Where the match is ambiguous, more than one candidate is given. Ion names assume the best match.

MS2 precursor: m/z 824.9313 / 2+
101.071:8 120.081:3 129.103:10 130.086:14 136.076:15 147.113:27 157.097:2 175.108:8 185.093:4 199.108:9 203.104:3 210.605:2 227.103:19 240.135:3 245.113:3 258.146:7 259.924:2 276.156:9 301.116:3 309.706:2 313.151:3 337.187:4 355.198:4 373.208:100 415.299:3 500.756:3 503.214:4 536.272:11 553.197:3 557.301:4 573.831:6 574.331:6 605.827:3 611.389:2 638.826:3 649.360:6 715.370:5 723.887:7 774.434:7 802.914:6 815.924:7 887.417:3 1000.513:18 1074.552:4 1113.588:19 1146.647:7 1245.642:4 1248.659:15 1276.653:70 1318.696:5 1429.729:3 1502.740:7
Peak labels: [(373.208, "y3+"), (1276.653, "b11+"), (147.113, "y1+"), (1113.588, "b10+"), (227.103, "internal PE"), (1000.513, "b9+"), (136.076, "Imm-Y"), (1248.659, "a11+"), (130.086, "y1-NH3+"), (536.272, "y4+"), (129.103, "y1-H2O+"), (199.108, "internal PE-CO"), (276.156, "y2+"), (101.071, "Imm-Q"), (175.108, "a2+"), (1502.740, "b13+"), (258.146, "y2-H2O+"), (815.924, "p-H2O++"), (1146.647, "y9+"), (723.887, "y12++"), (649.360, "y5+"), (574.331, "y9++ M+1"), (573.831, "y9++"), (1318.696, "y11+"), (715.370, "y12-NH3++"), (355.198, "y3-H2O+"), (503.214, "b5+"), (185.093, "b2-H2O+"), (557.301, "b10++"), (313.151, "b3-H2O+"), (301.116, "internal QGD"), (203.104, "b2+"), (638.826, "b11++"), (500.756, "b9++"), (1429.729, "y12-NH3+")]
Peptide candidates:
1. TTQGDIRVELYPEK (0.99)
Modified residues: none; Explained intensity: 89%; Residues the ladder does not order: G4-D5, I6-E9

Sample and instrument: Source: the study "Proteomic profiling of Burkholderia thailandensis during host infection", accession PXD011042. The study covers Homo sapiens and Burkholderia thailandensis. The study applies BONCAT labelling (azidonorleucine incorporated through an engineered methionyl-tRNA synthetase, then biotin click chemistry and streptavidin enrichment) to Burkholderia thailandensis. It profiles the bacterial proteome during infection of A549 human lung epithelial cells and compares it with bacterial monoculture in LB. Input lysates and enriched eluates were analysed, with three biological replicates per condition for the quantitative comparison. Digested with trypsin. Instrument of acquisition: Q Exactive.